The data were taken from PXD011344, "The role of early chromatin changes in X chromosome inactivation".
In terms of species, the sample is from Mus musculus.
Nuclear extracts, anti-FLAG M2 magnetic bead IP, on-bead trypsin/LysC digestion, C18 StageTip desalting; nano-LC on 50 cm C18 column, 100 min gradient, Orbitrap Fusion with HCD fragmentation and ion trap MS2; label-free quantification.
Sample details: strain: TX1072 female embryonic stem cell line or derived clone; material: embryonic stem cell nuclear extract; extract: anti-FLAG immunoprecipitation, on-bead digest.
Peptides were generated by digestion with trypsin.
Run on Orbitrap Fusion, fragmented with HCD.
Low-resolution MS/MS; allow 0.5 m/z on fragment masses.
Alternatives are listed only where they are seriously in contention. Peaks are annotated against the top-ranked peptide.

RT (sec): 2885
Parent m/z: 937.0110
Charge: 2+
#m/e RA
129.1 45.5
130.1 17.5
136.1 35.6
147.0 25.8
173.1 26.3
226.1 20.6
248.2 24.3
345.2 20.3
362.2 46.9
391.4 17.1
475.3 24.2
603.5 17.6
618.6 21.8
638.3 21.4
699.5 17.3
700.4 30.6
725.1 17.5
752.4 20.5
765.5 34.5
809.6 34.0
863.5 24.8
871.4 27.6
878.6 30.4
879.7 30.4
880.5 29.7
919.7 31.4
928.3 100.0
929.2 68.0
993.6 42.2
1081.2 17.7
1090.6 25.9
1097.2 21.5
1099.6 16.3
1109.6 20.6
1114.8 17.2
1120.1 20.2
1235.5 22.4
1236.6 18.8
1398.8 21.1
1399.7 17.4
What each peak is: precursor-H2O++ at 928.3; y3 at 362.2; a1 at 129.1; b9 at 993.6; immonium Y at 136.1; b7 at 765.5; b8 at 878.6; y9-H2O at 1090.6; y1 at 147.0; y7-NH3 at 863.5; y2 at 248.2; y4 at 475.3; b11 at 1235.5; b11++ at 618.6; y5 at 638.3; b12 at 1398.8; y6 at 752.4; y3-NH3 at 345.2; b11 isotope at 1236.6; b12 isotope at 1399.7
Best candidate: RTPSPLILDQNYINTK, probability 99%
Monoisotopic mass: 1872.0105 Da
Bonds covered: 9 of 15
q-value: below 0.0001
Protein match: Cyclin-L1 (Ccnl1, Q52KE7)
Organism: Mus musculus
Observed mass: 1872.007 Da